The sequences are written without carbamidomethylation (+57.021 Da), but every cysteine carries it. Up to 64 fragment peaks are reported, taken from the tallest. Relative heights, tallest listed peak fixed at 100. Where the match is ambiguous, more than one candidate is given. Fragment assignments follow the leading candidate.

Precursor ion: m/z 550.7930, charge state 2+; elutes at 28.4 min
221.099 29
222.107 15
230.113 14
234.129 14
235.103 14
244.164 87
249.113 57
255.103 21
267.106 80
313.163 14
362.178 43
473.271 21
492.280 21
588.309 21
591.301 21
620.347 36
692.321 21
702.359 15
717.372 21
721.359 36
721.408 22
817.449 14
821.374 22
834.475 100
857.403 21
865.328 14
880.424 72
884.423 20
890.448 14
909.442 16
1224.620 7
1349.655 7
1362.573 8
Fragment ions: 230.113 int. TQ; 244.164 y2+; 267.106 b2+; 362.178 b3-H2O+; 492.280 y4+; 620.347 y5+; 692.321 b6-H2O+; 817.449 y7-NH3+; 834.475 y7+; 857.403 b7+
Ranking: {"EHITQTFPK": 0.95}
Calculated mass: 1099.5662 Da
Error: +4.8 ppm
Matched intensity: 47%
Cleavages seen: 4 of 8
Residues whose order the peaks leave open: E1-H2, I3-T4, T6-F7, P8-K9

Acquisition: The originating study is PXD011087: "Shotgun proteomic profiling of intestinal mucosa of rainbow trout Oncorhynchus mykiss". In terms of species, the sample is from Oncorhynchus mykiss. Conditions of this sample: material: posterior intestinal mucosa; treatment: Yersinia ruckeri biotype 1 (CSF007-82) bath exposure; time: 3 days post exposure; extract: FASP tryptic digest. The proteins underwent trypsin digestion. The peptides were measured on TripleTOF 5600.